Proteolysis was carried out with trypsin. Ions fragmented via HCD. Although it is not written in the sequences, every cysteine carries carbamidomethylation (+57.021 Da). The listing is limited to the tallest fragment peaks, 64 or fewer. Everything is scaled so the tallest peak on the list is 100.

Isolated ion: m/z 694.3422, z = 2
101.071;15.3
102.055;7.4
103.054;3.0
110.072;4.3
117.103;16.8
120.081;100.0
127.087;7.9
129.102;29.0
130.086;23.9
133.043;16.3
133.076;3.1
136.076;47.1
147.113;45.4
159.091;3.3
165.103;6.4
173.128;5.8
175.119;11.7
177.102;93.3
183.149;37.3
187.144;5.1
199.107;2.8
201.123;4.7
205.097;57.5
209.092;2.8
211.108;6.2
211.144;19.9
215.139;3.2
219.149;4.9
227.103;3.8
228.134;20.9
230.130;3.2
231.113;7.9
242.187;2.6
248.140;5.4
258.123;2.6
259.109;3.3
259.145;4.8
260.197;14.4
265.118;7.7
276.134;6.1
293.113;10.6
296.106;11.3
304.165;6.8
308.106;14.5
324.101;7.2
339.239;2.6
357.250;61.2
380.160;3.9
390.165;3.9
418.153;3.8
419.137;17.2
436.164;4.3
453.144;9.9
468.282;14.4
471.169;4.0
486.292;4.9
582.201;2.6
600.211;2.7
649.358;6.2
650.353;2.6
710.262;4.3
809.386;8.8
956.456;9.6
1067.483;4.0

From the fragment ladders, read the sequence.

A precursor at m/z 694.3422 with charge 2+ means a neutral mass of 1386.670 Da.

The y ladder begins at 19.018 (water plus a proton) and is read from the C-terminus:
y1 147.113: +128.095 = K
y2 260.197: +113.084 = L/I
y3 357.250: +97.053 = P
y4 486.292: +129.042 = E
y5 649.358: +163.066 = Y
y6 809.386: +160.028 = C(+57.02)
y7 956.456: +147.070 = F
Remaining mass between the last y ion and MH+: 431.22 = an unresolved gap

b ions: N-terminus first, starting mass one proton (1.007):
b2 205.097: +204.090 = possibly F + G (order not shown)
b3 304.165: +99.068 = V

Across the two ladders, b 304.165 to the complement of y 956.456: 128.06 = Q

That gives [gap 204.090]VQFCYEPLK; these steps do not settle the rest. Leu and Ile weigh the same, so both are written L.

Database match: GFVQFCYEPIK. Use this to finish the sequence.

204.090: GF, 204.090 by calculation
Calculated mass 1386.664 Da; observed 1386.670 Da.

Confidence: 99%
Fragment ions: 147.113: y1, 260.197: y2, 357.250: y3, 486.292: y4, 649.358: y5, 809.386: y6, 956.456: y7, 205.097: b2, 304.165: b3, 129.102: y1-18, 130.086: y1-17, 242.187: y2-18, 339.239: y3-18, 468.282: y4-18, 1067.483: y8-17, 177.102: a2, 183.149: int. PI-28, 199.107: int. EP-28, 209.092: int. EP-18, 211.144: int. PI, 227.103: int. EP, 228.134: int. VQ, 248.140: int. QF-28, 265.118: int. YE-28, 276.134: int. QF, 293.113: int. YE, 296.106: int. CY-28, 308.106: int. FC, 324.101: int. CY, 390.165: int. YEP, 436.164: int. QFC, 453.144: int. CYE, 471.169: int. FCY, 600.211: int. FCYE, 101.071: Q immonium, 102.055: E immonium, 120.081: F immonium, 133.043: C(cam) immonium, 136.076: Y immonium